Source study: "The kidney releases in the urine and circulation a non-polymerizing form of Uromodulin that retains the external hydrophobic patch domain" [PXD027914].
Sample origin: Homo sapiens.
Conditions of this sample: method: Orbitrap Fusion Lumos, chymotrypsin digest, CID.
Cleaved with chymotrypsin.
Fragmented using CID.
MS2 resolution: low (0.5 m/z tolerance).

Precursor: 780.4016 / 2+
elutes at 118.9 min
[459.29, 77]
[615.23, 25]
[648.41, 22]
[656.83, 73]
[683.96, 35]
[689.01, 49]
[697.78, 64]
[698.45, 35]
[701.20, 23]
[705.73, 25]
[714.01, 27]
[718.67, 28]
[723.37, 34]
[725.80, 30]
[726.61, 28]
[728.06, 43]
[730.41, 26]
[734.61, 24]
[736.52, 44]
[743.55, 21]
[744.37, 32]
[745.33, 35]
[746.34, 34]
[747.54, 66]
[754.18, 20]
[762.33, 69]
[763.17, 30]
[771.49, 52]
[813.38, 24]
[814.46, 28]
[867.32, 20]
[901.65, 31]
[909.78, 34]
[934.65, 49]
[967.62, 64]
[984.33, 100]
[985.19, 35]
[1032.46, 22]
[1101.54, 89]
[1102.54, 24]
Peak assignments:
* 459.29 = y4
* 615.23 = a6
* 744.37 = b7
* 771.49 = prec-H2O^2+
* 1032.46 = y9
* 1101.54 = b10
* 1102.54 = b10 iso1
Match: TITVLDTQDNPPVF
Assignment confidence: 60%